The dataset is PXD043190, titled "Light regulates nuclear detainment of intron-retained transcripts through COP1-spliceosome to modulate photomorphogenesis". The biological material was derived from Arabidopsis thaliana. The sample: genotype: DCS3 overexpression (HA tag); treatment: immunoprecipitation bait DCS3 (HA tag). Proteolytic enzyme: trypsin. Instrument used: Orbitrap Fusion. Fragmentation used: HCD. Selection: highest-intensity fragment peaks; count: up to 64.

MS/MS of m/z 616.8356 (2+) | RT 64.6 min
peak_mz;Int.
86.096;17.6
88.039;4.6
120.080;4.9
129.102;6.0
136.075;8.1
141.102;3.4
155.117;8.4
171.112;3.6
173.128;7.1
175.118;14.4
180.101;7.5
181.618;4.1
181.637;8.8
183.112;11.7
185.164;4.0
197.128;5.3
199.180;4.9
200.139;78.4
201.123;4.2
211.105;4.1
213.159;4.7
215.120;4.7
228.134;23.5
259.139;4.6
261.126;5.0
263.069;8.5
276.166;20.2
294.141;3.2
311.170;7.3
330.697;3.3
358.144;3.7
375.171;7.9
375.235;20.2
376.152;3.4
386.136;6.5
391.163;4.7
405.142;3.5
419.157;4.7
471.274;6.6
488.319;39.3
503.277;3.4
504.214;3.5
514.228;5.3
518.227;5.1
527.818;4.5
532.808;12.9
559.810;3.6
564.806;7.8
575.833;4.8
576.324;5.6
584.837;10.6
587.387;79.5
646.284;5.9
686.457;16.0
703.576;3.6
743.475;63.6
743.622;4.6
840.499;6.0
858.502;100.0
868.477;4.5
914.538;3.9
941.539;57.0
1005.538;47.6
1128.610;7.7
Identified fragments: 175.118 -> y1, 276.166 -> y2, 375.235 -> y3, 488.319 -> y4, 587.387 -> y5, 686.457 -> y6, 743.475 -> y7, 858.502 -> y8, 1005.538 -> y9, 503.277 -> y9 2+, 559.810 -> y10 2+, 228.134 -> b2, 375.171 -> b3, 646.284 -> b6, 259.139 -> y2-NH3, 840.499 -> y8-H2O, 941.539 -> y9-CH4SO, 471.274 -> y9-CH4SO 2+, 527.818 -> y10-CH4SO 2+, 211.105 -> b2-NH3, 311.170 -> b3-CH4SO, 358.144 -> b3-NH3, 200.139 -> a2, 584.837 -> p-CH4SO 2+, 173.128 -> internal-VT-CO, 183.112 -> internal-VT-H2O, 185.164 -> internal-VL-CO, 201.123 -> internal-VT, 213.159 -> internal-VL, 261.126 -> internal-LM(ox), 263.069 -> internal-M(ox)D, 376.152 -> internal-LM(ox)D, 419.157 -> internal-M(ox)DGV, 86.096 -> Imm-L/I, 88.039 -> Imm-D
Likeliest peptide: NLM(ox)DGVVLVTR [0.99]
Mods: oxidation on M3
Molecular formula: C52H93N15O17S
Theoretical neutral mass: 1231.6595 Da
Bonds covered: 10 of 10
Neutral mass: 1231.657 Da